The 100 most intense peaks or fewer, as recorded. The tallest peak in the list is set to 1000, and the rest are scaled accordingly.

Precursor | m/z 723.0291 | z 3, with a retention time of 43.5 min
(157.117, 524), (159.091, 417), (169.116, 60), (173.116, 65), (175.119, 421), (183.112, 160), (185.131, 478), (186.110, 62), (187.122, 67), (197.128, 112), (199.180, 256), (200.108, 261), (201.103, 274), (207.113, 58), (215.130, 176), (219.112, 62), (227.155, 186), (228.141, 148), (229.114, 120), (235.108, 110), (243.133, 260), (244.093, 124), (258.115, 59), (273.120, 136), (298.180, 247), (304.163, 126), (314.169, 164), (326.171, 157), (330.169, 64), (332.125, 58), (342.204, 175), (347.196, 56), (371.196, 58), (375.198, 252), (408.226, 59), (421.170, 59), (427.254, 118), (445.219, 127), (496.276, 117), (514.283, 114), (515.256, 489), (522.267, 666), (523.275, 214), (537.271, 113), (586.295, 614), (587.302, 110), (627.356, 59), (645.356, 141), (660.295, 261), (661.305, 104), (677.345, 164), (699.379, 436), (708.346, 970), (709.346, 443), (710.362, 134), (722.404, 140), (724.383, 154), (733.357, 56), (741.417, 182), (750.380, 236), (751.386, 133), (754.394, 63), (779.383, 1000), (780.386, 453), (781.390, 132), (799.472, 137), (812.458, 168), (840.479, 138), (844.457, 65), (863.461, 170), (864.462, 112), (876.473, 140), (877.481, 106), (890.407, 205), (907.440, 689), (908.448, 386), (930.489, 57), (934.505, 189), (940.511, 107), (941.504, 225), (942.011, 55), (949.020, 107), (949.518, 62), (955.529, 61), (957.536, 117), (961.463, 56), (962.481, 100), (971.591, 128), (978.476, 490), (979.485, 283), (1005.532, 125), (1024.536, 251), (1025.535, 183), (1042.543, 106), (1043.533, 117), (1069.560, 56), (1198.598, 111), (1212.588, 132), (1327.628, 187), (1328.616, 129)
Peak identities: 159.09 = immonium W, 175.12 = y1, 185.13 = b2, 207.11 = internal SF-CO, 219.11 = internal FA, 235.11 = internal SF, 243.13 = internal LE, 304.16 = y2, 314.17 = internal ALE, 330.17 = internal LES, 375.20 = y3, 421.17 = internal DSFA, 427.25 = b4, 445.22 = y7-H2O++, 496.28 = b5-H2O, 514.28 = b5, 522.27 = y4, 523.28 = y4 isotope, 708.35 = y5, 709.35 = y5 isotope, 741.42 = b7, 779.38 = y6, 780.39 = y6 isotope, 781.39 = y6 2nd isotope, 840.48 = b8, 890.41 = y7-NH3, 907.44 = y7, 908.45 = y7 isotope, 961.46 = y8-NH3, 978.48 = y8, 979.49 = y8 isotope, 1024.54 = b10-H2O, 1025.54 = b10-H2O isotope, 1042.54 = b10, 1212.59 = y10
Suggested sequence: IALESLNVDSFAQAWFAER (prob. 0.99)
Modified residues: none | Monoisotopic mass: 2166.0746 Da | Precursor error: -4.2 ppm | Matched intensity: 50% | Bond coverage: 15 of 18 | From protein: Uncharacterized protein YdhS (ydhS, P77148) | Location: 303-321 | Protein's organism: Escherichia coli

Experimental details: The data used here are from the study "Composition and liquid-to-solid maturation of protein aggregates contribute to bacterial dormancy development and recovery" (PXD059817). In terms of species, the sample is from Escherichia coli. Cells lysed by homogenizer and sonication; aggregate pellet washed with Triton X-100/deoxycholate, solubilized in 8 M urea, reduced, alkylated, trypsin digested, C18 cleaned; nano-LC C18 reverse phase, Q Exactive HF positive mode DDA top 10. Recorded for this sample: material: cells; extract: insoluble protein aggregates (detergent-washed pellet). enzyme=trypsin. Acquired on Q Exactive HF.